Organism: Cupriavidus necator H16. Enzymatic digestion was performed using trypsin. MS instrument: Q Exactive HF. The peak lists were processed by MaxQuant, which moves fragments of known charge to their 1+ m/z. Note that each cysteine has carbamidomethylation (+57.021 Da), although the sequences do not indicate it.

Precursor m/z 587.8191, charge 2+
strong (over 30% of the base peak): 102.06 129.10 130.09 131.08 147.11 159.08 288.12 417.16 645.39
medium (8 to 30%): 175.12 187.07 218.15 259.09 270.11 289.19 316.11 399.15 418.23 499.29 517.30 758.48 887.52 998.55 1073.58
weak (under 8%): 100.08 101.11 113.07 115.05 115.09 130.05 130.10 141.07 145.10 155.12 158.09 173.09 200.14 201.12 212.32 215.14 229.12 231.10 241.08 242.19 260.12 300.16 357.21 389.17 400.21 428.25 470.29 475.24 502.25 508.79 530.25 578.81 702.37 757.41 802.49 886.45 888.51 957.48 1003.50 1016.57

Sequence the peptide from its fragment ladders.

The precursor appears at m/z 587.8191 with charge 2+; its neutral mass is 1173.624 Da.

With water plus a proton (19.018) as the starting point, the y ladder from the C-terminus reads:
y1 147.11: +128.09 = K
y2 218.15: +71.04 = A
y3 289.19: +71.04 = A
y4 418.23: +129.04 = E
y5 517.30: +99.07 = V
y6 645.39: +128.09 = K
y7 758.48: +113.09 = L/I
y8 887.52: +129.04 = E
y9 1016.57: +129.05 = E
y10 1073.58: +57.01 = G
From the final y ion to the full peptide (MH+): 101.05 = T

Reading from the N-terminal end, the b series starts at a proton (1.007):
b2 159.08: +158.07 = a gap that may be A + S, or G + T (this step gives no order)
b3 288.12: +129.04 = E
b4 417.16: +129.04 = E
b5 530.25: +113.09 = L/I
b7 757.41: +227.16 = a gap that may be K + V (this step gives no order)
b8 886.45: +129.04 = E
b9 957.48: +71.03 = A
The whole peptide (MH+ - H2O) lies 199.14 above the last b ion, matching a gap that may be A + K (this step gives no order)

So the match is TGEEIKVEAAK, and its mass works out to 1173.624 Da. The masses do not tell L from I, so that choice is not read from the ladders.

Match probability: 99%
Fragment annotation:
ion	m/z
y1	147.11
y2	218.15
y3	289.19
y4	418.23
y5	517.30
y6	645.39
y7	758.48
y8	887.52
y9	1016.57
y9^2	508.79
y10	1073.58
b2	159.08
b3	288.12
b4	417.16
b5	530.25
b7	757.41
b8	886.45
b9	957.48
y1-18	129.10
y1-17	130.09
y2-18	200.14
y2-17	201.12
y4-18	400.21
y5-18	499.29
y9-18	998.55
b2-18	141.07
b3-18	270.11
b4-18	399.15
a2	131.08
a3	260.12
a4	389.17
a5	502.25
p-18^2	578.81
GE internal	187.07
VE internal	229.12
EE-28 internal	231.10
EE-18 internal	241.08
IK internal	242.19
EE internal	259.09
VEA internal	300.16
GEE internal	316.11
KVE internal	357.21
KVEA internal	428.25
imm K	101.11
imm E	102.06